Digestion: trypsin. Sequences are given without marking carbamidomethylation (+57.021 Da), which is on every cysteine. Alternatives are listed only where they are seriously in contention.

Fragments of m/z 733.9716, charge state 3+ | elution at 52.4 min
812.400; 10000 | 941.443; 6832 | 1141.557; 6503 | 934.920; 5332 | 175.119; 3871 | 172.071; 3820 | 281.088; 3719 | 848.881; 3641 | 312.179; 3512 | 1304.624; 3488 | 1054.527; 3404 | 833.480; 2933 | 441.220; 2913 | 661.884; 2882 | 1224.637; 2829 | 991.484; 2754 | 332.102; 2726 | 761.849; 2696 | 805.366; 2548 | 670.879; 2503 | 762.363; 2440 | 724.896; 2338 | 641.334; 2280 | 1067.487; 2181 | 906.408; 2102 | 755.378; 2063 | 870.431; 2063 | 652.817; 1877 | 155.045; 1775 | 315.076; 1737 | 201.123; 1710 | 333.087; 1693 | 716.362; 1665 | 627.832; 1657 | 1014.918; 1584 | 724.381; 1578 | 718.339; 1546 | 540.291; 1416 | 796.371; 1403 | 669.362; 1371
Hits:
1. GNCGDSSSMYSLEGNTVEHR	99%
Mods: only the fixed ones | Precursor mass error: -1.2 ppm | Matched intensity: 64% | Cleavages seen: 17 of 19 | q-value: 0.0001 | Protein's organism: Homo sapiens | Neutral mass: 2198.893 Da
Ions assigned: 155.045 b2-NH3 | 172.071 b2 | 175.119 y1 | 201.123 SL internal | 312.179 y2 | 315.076 b3-NH3 | 332.102 b3 | 333.087 CGD internal | 441.220 y3 | 540.291 y4 | 641.334 y5 | 652.817 y11++ | 718.339 y12++ | 755.378 y6 | 761.849 y13++ | 805.366 y14++ | 812.400 y7 | 848.881 y15++ | 941.443 y8 | 1014.918 y18++ | 1054.527 y9 | 1141.557 y10 | 1304.624 y11